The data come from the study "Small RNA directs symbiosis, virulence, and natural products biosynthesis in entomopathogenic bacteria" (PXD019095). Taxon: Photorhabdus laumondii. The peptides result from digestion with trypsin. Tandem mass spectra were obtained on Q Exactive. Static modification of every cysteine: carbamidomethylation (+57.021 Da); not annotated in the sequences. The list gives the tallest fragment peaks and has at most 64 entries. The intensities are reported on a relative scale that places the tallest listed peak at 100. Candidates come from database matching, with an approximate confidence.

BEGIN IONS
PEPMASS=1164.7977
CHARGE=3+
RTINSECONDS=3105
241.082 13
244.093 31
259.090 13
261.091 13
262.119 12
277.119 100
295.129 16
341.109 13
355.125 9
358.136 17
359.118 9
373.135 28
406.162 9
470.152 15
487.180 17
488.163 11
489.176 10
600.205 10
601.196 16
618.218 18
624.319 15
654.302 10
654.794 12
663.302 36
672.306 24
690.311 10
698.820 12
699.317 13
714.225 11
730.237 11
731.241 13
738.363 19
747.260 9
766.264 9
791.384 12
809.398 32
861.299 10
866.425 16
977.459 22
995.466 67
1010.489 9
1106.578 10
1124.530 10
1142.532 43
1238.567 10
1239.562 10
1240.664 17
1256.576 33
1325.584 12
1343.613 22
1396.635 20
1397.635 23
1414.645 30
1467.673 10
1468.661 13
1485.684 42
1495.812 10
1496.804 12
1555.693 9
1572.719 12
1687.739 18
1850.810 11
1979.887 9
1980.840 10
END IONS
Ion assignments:
mz,ion
295.129,y2 +EF
261.091,b2 +EM
624.319,b5 +LLH
738.363,b6 +N
809.398,b7 +A
866.425,b8 +G
995.466,b9 +E
1142.532,b10 +F
1256.576,b11 +N
1343.613,b12 +S
672.306,b12++
1414.645,b13 +A
1485.684,b14 +A
1572.719,b15 +S
1687.739,b16 +D
1850.810,b17 +Y
277.119,y2-H2O
406.162,y3-H2O
766.264,y6-NH3
791.384,b7-H2O
977.459,b9-H2O
1124.530,b10-H2O
1238.567,b11-H2O
1239.562,b11-NH3
1325.584,b12-H2O
663.302,b12-H2O++
1396.635,b13-H2O
1397.635,b13-NH3
698.820,b13-H2O++
699.317,b13-NH3++
1467.673,b14-H2O
1468.661,b14-NH3
1555.693,b15-NH3
241.082,int. EE-H2O
244.093,int. NE
259.090,int. EE
262.119,int. FN
341.109,int. EDN-H2O
355.125,int. ENE-H2O
358.136,int. NEN
359.118,int. EDN
373.135,int. ENE
487.180,int. NENE
488.163,int. EDNE
489.176,int. EMNN
Top candidate: EMLLHNAGEFNSAASDYEDNENEEMNNEEF
Confidence in the match: 99%
Modified residues: none; Chemical formula: C144H206N38O60S2; Theoretical neutral mass: 3491.3678 Da; Mass error: +1.0 ppm; Explained intensity: 81%; Cleavages seen: 15 of 29; Protein: Protein RecA (recA, Q7N7A6); Protein's organism: Photorhabdus laumondii; Stretches of unproven order: E1-M2, L3-H5, E18-E28, E29-F30